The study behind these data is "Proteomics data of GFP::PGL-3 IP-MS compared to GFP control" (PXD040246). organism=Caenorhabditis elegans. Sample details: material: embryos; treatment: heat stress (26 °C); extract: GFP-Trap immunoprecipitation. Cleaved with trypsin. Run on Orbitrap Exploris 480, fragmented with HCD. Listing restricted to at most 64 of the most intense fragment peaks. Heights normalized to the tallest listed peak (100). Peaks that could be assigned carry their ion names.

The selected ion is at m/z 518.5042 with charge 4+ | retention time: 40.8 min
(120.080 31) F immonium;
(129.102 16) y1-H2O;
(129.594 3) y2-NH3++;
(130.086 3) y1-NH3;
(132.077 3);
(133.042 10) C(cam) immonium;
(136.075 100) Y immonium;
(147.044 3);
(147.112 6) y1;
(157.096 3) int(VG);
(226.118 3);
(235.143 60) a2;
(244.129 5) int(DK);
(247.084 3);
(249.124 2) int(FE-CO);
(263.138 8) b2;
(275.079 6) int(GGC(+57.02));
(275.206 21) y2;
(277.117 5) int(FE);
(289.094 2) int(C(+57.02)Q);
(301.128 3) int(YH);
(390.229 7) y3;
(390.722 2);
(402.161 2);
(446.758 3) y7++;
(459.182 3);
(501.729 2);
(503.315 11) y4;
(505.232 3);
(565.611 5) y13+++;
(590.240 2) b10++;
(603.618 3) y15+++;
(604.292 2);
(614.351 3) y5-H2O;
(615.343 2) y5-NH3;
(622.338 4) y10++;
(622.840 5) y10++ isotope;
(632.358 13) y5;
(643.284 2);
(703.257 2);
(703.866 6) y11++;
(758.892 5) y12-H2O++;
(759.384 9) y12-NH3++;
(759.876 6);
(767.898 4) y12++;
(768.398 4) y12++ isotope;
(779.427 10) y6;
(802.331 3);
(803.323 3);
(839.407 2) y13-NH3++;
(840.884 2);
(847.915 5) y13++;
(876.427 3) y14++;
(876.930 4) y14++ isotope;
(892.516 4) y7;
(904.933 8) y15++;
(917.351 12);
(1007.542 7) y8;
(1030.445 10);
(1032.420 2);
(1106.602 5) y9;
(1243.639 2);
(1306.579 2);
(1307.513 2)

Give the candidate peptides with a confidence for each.
YVGGC(+57.02)QYHVDIFEIDKK, very strong, 99%